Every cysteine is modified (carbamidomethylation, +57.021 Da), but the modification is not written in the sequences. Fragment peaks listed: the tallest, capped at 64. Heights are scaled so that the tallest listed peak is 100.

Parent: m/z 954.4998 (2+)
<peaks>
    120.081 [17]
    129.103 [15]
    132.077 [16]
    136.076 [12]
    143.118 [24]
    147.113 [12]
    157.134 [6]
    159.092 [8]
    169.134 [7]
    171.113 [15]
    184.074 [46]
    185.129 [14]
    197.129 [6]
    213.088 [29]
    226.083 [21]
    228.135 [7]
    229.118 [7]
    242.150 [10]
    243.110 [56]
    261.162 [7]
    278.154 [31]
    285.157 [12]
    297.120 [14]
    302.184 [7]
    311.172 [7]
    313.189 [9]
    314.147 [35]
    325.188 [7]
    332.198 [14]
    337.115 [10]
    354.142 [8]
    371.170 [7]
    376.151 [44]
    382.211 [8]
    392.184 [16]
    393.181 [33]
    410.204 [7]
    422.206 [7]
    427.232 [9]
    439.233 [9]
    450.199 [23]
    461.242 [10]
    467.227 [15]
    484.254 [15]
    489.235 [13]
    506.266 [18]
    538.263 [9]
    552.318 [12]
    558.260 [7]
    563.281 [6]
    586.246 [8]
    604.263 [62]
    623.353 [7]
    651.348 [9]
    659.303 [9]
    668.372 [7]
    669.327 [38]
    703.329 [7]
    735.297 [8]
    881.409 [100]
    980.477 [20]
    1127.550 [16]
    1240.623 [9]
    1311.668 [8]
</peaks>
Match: GINQALALFVPDYLDMK
Probability: 99%
Formula: C88H138N20O25S; Calculated monoisotopic mass: 1906.9863 Da; Error: -0.6 ppm; Matched intensity: 72%; Backbone bonds with an ion: 13 of 16; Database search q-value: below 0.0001; Source protein: Regulatory protein suaprga1 (NCU06086, Q7S486); Position in protein: 239-255; Species: Neurospora crassa; Observed mass: 1906.985 Da
Peak identities: [(881.409, "y7"), (604.263, "PDYLD internal"), (243.110, "NQ internal"), (376.151, "y3-NH3"), (669.327, "y5"), (314.147, "NQA internal"), (393.181, "y3"), (278.154, "y2"), (213.088, "PD internal"), (143.118, "a2"), (980.477, "y8"), (506.266, "y4"), (120.081, "imm. F"), (392.184, "DYL internal"), (1127.550, "y9"), (484.254, "b5"), (467.227, "b5-NH3"), (129.103, "y1-H2O"), (171.113, "b2"), (332.198, "ALF internal"), (185.129, "AL internal"), (489.235, "y4-NH3"), (285.157, "b3"), (136.076, "imm. Y"), (147.113, "y1"), (313.189, "QAL internal"), (1240.623, "y10"), (427.232, "INQA internal"), (651.348, "b7-NH3"), (1311.668, "y11"), (229.118, "LD internal"), (228.135, "IN internal"), (668.372, "b7"), (169.134, "VP-CO internal"), (261.162, "LF internal"), (197.129, "VP internal"), (157.134, "AL-CO internal")]

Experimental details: Species sampled: Neurospora crassa. Recorded for this sample: strain: FGSC 2489; genotype: wild type; medium: Vogel's salts, pre-grown on 2% sucrose; treatment: D-xylose; dose: 2 mM; time: 2 minute. Proteins were proteolysed with trypsin. The mass spectrometer used for acquisition was Q Exactive.